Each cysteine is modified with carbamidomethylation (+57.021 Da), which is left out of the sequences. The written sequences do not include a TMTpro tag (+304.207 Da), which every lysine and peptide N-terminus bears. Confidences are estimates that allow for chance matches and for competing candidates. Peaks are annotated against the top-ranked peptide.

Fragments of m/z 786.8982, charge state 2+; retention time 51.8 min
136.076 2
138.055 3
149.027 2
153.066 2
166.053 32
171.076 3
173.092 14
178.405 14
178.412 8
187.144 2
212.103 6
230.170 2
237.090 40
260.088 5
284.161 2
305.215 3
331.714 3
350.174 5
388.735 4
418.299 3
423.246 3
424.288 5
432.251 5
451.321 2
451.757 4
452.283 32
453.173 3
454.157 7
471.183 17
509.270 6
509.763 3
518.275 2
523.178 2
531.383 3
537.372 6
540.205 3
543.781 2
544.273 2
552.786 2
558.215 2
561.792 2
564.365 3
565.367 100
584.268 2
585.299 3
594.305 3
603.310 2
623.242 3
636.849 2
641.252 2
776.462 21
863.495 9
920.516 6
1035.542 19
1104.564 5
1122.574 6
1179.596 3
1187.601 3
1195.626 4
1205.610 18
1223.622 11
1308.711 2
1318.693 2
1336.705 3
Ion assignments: 166.053 y1+, 237.090 y2+, 350.174 y3+, 452.283 b1+, 565.367 b2+, 776.462 b4+, 863.495 b5+, 920.516 b6+, 1035.542 b7+, 1122.574 b8+, 1223.622 b9+, 1336.705 b10+, 173.092 y2-CH4SO+, 1104.564 b8-H2O+, 1205.610 b9-H2O+, 1318.693 b10-H2O+, 424.288 a1+, 537.372 a2+, 1195.626 a9+, 1308.711 a10+, 212.103 internal PN, 260.088 internal SGD, 471.183 internal PNSGD, 558.215 internal PNSGDS, 305.215 tag ion
Best candidate: FLPNSGDSTLAM[Oxidation] (0.99)
Precursor error: -0.5 ppm
Intensity explained: 74%
Backbone bonds with an ion: 10 of 11
Order not shown by the fragments: P3-N4

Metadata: The material is from Homo sapiens. The sample: strain: HCT116; material: cell lysate; extract: soluble fraction after 48-58 °C heat gradient; multiplexed treatments: water control, O-acetyl-ADP-ribose, ADP-ribose, nicotinamide, NAD, AMP (1 mM each). Enzymatic digestion was performed using trypsin. Fragmentation was carried out by HCD, with Orbitrap Fusion Lumos as the instrument.